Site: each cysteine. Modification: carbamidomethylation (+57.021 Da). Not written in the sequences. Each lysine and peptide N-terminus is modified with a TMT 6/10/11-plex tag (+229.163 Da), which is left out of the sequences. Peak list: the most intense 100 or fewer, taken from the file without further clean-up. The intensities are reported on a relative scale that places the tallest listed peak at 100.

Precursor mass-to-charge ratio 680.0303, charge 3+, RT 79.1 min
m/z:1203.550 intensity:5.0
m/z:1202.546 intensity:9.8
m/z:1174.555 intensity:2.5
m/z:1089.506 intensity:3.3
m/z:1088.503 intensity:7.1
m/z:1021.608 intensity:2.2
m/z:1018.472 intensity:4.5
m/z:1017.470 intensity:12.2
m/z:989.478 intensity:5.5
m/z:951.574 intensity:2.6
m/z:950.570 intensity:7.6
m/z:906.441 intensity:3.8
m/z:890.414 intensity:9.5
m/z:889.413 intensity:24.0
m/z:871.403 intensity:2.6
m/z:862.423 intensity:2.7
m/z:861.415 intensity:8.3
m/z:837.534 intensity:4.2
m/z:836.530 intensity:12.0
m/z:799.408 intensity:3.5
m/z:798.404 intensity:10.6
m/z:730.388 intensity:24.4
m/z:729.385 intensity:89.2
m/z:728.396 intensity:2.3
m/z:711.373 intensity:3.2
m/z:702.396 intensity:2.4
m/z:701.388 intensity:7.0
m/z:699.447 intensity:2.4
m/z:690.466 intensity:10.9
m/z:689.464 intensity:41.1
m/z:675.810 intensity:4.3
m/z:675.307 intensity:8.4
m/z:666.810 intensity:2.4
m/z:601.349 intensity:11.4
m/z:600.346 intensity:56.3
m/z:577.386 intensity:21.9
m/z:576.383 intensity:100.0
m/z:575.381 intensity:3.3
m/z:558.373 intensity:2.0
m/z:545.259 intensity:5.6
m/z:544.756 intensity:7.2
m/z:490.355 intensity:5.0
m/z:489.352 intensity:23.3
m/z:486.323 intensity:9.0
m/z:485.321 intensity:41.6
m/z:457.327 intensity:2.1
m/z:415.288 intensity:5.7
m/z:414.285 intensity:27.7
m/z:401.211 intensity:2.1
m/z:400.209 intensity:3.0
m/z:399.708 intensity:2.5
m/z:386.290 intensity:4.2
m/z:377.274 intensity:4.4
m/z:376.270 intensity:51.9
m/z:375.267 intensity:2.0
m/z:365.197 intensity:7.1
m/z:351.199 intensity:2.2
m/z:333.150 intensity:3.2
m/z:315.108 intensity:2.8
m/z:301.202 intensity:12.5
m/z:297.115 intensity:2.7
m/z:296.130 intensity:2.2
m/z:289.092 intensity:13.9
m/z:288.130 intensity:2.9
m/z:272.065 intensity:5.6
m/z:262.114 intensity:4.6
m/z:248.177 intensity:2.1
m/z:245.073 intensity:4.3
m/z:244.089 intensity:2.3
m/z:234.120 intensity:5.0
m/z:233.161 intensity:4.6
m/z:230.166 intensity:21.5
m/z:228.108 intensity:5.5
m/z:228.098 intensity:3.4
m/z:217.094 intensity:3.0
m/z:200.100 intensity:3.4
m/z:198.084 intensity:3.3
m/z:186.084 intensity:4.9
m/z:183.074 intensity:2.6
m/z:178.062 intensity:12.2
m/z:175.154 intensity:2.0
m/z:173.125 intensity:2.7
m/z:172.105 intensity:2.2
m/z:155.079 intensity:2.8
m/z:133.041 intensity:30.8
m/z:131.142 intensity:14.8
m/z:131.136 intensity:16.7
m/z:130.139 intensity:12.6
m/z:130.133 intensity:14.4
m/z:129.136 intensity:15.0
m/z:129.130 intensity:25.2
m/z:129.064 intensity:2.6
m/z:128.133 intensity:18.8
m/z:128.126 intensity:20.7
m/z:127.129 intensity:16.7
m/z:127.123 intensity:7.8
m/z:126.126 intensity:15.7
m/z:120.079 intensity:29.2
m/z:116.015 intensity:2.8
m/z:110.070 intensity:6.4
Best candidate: AIAN(deam)ECQANFISIK
Reliability: firm
Mass error: -13.7 ppm
Matched intensity: 87%
Bonds covered: 13 of 13
From protein: Transitional endoplasmic reticulum ATPase (Vcp, Q01853)
Location: 530-543
Taxon: Mus musculus
Observed mass: 2037.069 Da
Order taken from the database: none
Annotation: immonium F = 120.079, reporter = 126.126, reporter = 127.123, reporter = 127.129, reporter = 128.126, reporter = 128.133, reporter = 129.130, reporter = 129.136, reporter = 130.133, reporter = 130.139, reporter = 131.136, reporter = 131.142, immonium C(cam) = 133.041, int(QA-CO) = 172.105, int(AN) = 186.084, int(QA) = 200.100, cleaved tag = 230.166, int(NF-CO) = 234.120, int(N(deam)E) = 245.073, int(NF) = 262.114, int(CQ) = 289.092, b1+ = 301.202, int(ANF) = 333.150, y1+ = 376.270, y1+ isotope = 377.274, a2+ = 386.290, b2+ = 414.285, b2+ isotope = 415.288, a3+ = 457.327, b3+ = 485.321, b3+ isotope = 486.323, y2+ = 489.352, y2+ isotope = 490.355, y3-H2O+ = 558.373, y3+ = 576.383, y3+ isotope = 577.386, b4+ = 600.346, b4+ isotope = 601.349, y4+ = 689.464, y4+ isotope = 690.466, a5+ = 701.388, a5+ isotope = 702.396, b5-H2O+ = 711.373, b5+ = 729.385, b5+ isotope = 730.388, y5+ = 836.530, y5+ isotope = 837.534, a6+ = 861.415, a6+ isotope = 862.423, b6-H2O+ = 871.403, b6+ = 889.413, b6+ isotope = 890.414, y6+ = 950.570, y6+ isotope = 951.574, a7+ = 989.478, b7+ = 1017.470, b7+ isotope = 1018.472, y7+ = 1021.608, b8+ = 1088.503, b8+ isotope = 1089.506, a9+ = 1174.555, b9+ = 1202.546, b9+ isotope = 1203.550

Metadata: Taxonomy: Mus musculus. Recorded for this sample: run type: fraction series; material: striatum; mixed conditions: vehicle + L-dopa and sitagliptin + L-dopa; fraction: fraction 03. The peptides come from proteins digested with trypsin. These are HCD spectra acquired on Orbitrap Exploris 240.